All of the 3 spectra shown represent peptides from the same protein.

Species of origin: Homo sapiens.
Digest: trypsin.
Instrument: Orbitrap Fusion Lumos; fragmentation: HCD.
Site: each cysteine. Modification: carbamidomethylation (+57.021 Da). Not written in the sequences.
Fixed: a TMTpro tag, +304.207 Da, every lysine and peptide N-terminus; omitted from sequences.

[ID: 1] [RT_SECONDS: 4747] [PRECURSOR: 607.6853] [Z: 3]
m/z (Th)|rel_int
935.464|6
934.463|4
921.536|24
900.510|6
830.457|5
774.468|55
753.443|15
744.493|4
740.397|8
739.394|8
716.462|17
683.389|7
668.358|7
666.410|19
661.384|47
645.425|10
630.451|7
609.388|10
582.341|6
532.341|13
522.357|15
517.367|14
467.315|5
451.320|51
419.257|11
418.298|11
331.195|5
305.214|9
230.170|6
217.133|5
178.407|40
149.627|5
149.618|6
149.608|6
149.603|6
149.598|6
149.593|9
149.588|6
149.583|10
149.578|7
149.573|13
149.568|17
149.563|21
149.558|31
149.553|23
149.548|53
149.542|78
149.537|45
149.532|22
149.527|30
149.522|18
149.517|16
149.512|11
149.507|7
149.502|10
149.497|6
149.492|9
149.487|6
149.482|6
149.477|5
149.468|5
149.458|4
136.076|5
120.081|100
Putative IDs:
1. NIELFFSGSAK (prob. 99%)
Explained peaks: [(120.081, "immonium F"), (774.468, "b4"), (451.320, "y1"), (661.384, "b3"), (921.536, "b5"), (666.410, "y4"), (522.357, "y2"), (753.443, "y5"), (532.341, "b2"), (419.257, "b1"), (609.388, "y3"), (305.214, "intact tag"), (900.510, "y6")]

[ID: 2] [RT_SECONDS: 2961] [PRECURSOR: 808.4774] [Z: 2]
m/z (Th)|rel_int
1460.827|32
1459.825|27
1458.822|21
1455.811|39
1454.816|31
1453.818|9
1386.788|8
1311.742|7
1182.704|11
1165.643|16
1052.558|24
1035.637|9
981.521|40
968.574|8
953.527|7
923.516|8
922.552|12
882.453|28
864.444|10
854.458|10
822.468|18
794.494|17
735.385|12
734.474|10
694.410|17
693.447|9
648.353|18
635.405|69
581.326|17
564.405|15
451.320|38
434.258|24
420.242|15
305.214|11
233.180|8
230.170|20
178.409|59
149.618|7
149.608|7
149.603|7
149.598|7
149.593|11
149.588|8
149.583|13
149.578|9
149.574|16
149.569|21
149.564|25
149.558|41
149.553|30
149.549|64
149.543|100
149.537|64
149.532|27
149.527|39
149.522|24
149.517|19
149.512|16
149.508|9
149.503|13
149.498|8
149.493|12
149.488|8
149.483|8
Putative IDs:
1. EFLQTEIK (prob. 90%)
Explained peaks: [(451.320, "y1"), (434.258, "b1"), (1052.558, "b6"), (822.468, "b4"), (694.410, "b3"), (581.326, "b2"), (794.494, "y4"), (1165.643, "b7"), (564.405, "y2"), (922.552, "y5"), (1182.704, "y7"), (305.214, "intact tag"), (693.447, "y3"), (1035.637, "y6"), (923.516, "b5")]

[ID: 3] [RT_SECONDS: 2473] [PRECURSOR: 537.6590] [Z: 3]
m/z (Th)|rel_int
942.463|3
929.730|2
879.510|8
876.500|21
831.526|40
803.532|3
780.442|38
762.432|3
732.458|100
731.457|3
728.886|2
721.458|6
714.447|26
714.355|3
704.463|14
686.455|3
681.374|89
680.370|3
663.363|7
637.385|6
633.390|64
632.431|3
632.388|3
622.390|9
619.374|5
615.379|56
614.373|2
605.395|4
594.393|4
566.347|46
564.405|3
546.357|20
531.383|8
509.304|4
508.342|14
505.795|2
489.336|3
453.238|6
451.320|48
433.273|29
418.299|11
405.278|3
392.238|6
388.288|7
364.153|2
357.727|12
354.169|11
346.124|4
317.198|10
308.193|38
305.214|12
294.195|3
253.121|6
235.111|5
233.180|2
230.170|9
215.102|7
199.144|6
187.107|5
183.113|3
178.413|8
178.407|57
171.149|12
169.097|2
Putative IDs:
1. QLSVVVDDK (prob. 99%)
Explained peaks: [(732.458, "b4"), (681.374, "y3"), (633.390, "b3"), (615.379, "b3-H2O"), (451.320, "y1"), (566.347, "y2"), (831.526, "b5"), (780.442, "y4"), (433.273, "b1"), (714.447, "b4-H2O"), (546.357, "b2"), (704.463, "a4"), (171.149, "int VV-CO"), (305.214, "intact tag"), (879.510, "y5"), (215.102, "int VD"), (663.363, "y3-H2O"), (199.144, "int VV"), (187.107, "int SV"), (605.395, "a3"), (405.278, "a1"), (762.432, "y4-H2O"), (803.532, "a5"), (169.097, "int SV-H2O")]

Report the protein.
DNA (cytosine-5)-methyltransferase 1 (DNMT1, P26358).